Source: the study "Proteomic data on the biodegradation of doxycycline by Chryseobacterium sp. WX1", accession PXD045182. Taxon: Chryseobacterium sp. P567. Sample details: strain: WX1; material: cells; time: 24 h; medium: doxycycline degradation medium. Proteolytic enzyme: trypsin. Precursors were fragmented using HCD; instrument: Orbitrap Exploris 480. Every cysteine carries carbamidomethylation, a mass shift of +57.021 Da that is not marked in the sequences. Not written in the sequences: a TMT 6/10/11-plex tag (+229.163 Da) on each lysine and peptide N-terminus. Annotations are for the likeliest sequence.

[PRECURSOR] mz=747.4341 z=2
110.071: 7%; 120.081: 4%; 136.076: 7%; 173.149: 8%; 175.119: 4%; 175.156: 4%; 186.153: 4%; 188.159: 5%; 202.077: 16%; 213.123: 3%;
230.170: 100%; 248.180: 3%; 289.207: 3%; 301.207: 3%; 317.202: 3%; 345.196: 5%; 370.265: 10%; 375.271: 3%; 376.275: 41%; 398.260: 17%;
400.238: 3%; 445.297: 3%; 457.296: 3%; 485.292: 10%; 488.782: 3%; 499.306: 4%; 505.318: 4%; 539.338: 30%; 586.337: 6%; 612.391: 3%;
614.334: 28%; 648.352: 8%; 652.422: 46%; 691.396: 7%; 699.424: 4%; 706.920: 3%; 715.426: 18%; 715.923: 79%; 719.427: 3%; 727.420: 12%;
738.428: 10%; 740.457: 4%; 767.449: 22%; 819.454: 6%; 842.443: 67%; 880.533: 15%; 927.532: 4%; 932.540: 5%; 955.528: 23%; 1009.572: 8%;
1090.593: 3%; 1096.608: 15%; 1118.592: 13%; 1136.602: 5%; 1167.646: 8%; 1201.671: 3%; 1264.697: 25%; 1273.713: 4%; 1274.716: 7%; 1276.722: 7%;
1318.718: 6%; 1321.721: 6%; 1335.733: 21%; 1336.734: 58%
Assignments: 376.275 = y1 | 539.338 = y2 | 652.422 = y3 | 767.449 = y4 | 880.533 = y5 | 1009.572 = y6 | 1096.608 = y7 | 1167.646 = y8 | 398.260 = b2 | 485.292 = b3 | 614.334 = b4 | 727.420 = b5 | 842.443 = b6 | 955.528 = b7 | 1118.592 = b8 | 370.265 = a2 | 457.296 = a3 | 586.337 = a4 | 699.424 = a5 | 927.532 = a7 | 1090.593 = a8 | 738.428 = precursor-H2O^2 | 136.076 = imm Y | 230.170 = cleaved tag
Sequence: PASEIDIYK (confidence 99%)
PTMs: only the fixed ones | Theoretical neutral mass: 1492.8543 Da | Intensity explained: 58% | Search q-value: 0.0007 | Neutral mass: 1492.854 Da